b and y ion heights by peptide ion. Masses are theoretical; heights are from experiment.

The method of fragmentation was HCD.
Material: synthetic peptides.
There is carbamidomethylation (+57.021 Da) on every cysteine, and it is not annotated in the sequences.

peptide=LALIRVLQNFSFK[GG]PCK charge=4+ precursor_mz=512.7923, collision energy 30
147.1128 11 y1
185.1284 30 b2
202.6017 4 y3++
298.2125 5 b3
307.1435 11 y2
323.6707 4 y4++
397.2049 10 y5++
404.1962 100 y3
440.7209 10 y6++
454.3080 7 b8++
511.3295 7 b9++
514.2551 5 y7++
584.3189 6 y13+++
622.0135 10 y14+++
645.6926 12 y15+++
646.3341 28 y4
666.4661 13 b6
779.5502 4 b7
793.4025 32 y5
819.4327 5 y12++
875.9747 7 y13++
880.4346 47 y6
907.6088 8 b8
1021.6517 8 b9
1027.5029 13 y7
1141.5459 7 y8

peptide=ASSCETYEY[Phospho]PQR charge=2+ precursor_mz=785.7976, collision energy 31
159.0764 8 b2
175.1190 15 y1
303.1775 1 y2
400.2303 56 y3
406.1391 2 b4
468.1866 2 y6++
535.1817 3 b5
636.2294 3 b6
643.2599 47 y4
663.2470 6 y9++
706.7631 1 y10++
772.3026 40 y5
935.3658 82 y6
1036.4136 100 y7
1165.4562 26 y8
1325.4868 6 y9
1412.5188 4 y10

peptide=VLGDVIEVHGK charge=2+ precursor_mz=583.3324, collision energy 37
147.1128 7 y1
204.1343 19 y2
213.1598 46 b2
270.1812 5 b3
341.1932 100 y3
341.6978 1 y6++
385.2082 27 b4
391.2320 1 y7++
440.2616 34 y4
448.7455 3 y8++
477.2562 4 y9++
484.2766 3 b5
533.7982 2 y10++
569.3042 31 y5
682.3882 38 y6
726.4033 2 b7
781.4567 17 y7
896.4836 13 y8
953.5051 63 y9
1066.5891 11 y10

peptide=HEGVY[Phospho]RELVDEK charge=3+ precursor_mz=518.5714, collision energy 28
147.1128 14 y1
267.1088 29 b2
276.1554 41 y2
391.1823 6 y3
411.6684 1 b6++
476.1896 5 b7++
490.2508 1 y4
532.7317 13 b8++
566.2578 1 y8++
582.2659 10 b9++
639.7794 100 b10++
644.3027 19 y10++
704.3007 16 b11++
708.8240 8 y11++
732.3774 1 y6
1064.4561 1 b8

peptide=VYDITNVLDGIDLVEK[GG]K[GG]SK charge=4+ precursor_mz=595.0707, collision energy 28
147.1128 3 y1
234.1448 4 y2
263.1390 5 b2
378.1660 10 b3
424.2352 2 y5++
473.7694 2 y6++
476.2827 6 y3
491.2500 6 b4
524.9579 5 y12+++
530.3115 8 y7++
587.8250 14 y8++
592.2977 5 b5
644.3670 5 y9++
672.8777 28 y10++
706.3406 26 b6
718.4206 8 y4
730.3912 100 y11++
786.9332 63 y12++
805.4091 24 b7
836.4674 7 y13++
847.4632 18 y5
893.4889 4 y14++
944.0128 5 y15++
946.5316 13 y6
1059.6157 4 y7
1174.6426 8 y8

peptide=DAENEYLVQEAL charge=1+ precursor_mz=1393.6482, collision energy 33
132.1019 5 y1
187.0713 10 b2
203.1390 8 y2
316.1139 23 b3
332.1816 3 y3
430.1569 26 b4
460.2402 10 y4
559.1995 100 b5
559.3086 4 y5
722.2628 66 b6
835.3469 46 b7
934.4153 20 b8
1062.4739 3 b9
1191.5165 2 b10

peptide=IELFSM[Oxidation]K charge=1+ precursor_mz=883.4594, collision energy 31
147.1128 8 y1
243.1339 29 b2
294.1482 41 y2
356.2180 40 b3
381.1802 100 y3
503.2864 18 b4
528.2487 54 y4
590.3184 11 b5
641.3327 83 y5
737.3538 10 b6
770.3753 12 y6

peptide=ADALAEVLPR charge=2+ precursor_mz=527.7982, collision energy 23
175.1190 1 y1
187.0713 10 b2
258.1085 52 b3
272.1717 31 y2
342.7056 2 y6++
371.1925 31 b4
385.2558 26 y3
399.2476 6 y7++
434.7662 11 y8++
442.2296 20 b5
484.3242 27 y4
492.2797 2 y9++
571.2722 11 b6
613.3668 56 y5
670.3406 12 b7
684.4039 100 y6
783.4247 7 b8
797.4880 17 y7
868.5251 9 y8

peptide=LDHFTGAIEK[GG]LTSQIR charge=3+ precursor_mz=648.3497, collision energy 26
175.1190 15 y1
229.1183 3 b2
288.2030 10 y2
366.1772 11 b3
416.2616 9 y3
428.2216 1 b8++
480.2853 27 y7++
492.7429 3 b9++
503.2936 33 y4
513.2456 8 b4
544.8066 18 y8++
601.3486 7 y9++
604.3413 100 y5
613.8118 37 b10++
636.8671 2 y10++
665.3779 4 y11++
670.3539 20 b11++
715.9017 10 y12++
717.4254 67 y6
720.8777 10 b12++
742.3519 33 b7
764.3937 4 b13++
789.4359 11 y13++
828.4230 6 b14++
855.4359 38 b8
857.9654 4 y14++
884.9650 3 b15++
915.4789 5 y15++
959.5632 13 y7
984.4785 24 b9
1088.6058 5 y8
1226.6165 2 b10

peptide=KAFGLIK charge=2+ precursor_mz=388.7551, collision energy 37
147.1128 100 y1
200.1394 9 b2
260.1969 59 y2
347.2078 7 b3
373.2809 7 y3
404.2292 13 b4
430.3024 26 y4
517.3133 24 b5
577.3708 22 y5
630.3973 2 b6
648.4079 28 y6

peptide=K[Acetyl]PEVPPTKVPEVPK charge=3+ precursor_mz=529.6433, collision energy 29
147.1128 8 y1
199.1077 5 b3++
244.1656 84 y2
268.1656 23 b2
285.1683 9 y5++
297.1683 7 b5++
334.7025 2 y6++
343.2340 14 y3
397.2082 15 b3
398.7500 6 y7++
460.2660 2 b8++
496.2766 60 b4
497.8002 5 y9++
509.8002 29 b9++
546.3266 80 y10++
569.3293 85 y5
593.3293 12 b5
595.8608 18 y11++
622.8479 14 b11++
660.3821 14 y12++
668.3978 24 y6
672.3821 19 b12++
708.9085 100 y13++
791.4298 24 b7
796.4927 10 y7
897.5404 6 y8
919.5247 8 b8
994.5931 9 y9
1018.5931 7 b9
1091.6459 17 y10